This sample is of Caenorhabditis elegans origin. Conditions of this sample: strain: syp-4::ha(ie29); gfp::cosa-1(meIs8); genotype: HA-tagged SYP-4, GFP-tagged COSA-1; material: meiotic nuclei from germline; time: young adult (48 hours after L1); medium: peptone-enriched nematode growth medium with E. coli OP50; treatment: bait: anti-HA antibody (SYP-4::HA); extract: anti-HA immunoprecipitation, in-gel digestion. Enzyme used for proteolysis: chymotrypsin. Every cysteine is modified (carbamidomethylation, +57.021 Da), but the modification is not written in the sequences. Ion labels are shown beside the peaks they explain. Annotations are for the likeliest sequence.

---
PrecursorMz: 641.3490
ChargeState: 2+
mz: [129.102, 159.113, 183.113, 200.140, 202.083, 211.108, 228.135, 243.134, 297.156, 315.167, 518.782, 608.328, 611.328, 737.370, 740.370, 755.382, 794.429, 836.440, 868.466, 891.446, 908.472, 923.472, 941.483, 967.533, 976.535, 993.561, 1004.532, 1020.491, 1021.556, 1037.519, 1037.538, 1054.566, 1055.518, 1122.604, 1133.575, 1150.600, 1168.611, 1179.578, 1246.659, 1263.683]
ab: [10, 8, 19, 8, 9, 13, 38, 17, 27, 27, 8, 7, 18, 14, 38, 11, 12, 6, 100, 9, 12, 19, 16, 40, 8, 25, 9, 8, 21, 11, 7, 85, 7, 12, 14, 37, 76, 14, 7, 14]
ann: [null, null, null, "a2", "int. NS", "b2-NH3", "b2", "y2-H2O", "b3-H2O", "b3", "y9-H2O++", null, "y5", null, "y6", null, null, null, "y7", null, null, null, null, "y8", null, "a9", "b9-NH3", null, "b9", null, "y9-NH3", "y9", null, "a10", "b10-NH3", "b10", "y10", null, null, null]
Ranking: {"LNSVKERGHEL": 0.99}
PTMs: none; Elemental formula: C54H92N18O18; Calculated mass: 1280.6837 Da; Share of listed intensity explained: 75%; Backbone bonds with an ion: 8 of 10; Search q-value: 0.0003; Protein: Dolichyl-diphosphooligosaccharide--protein glycosyltransferase 48 kDa subunit (ostb-1, P45971); Location: 40-50; Organism: Caenorhabditis elegans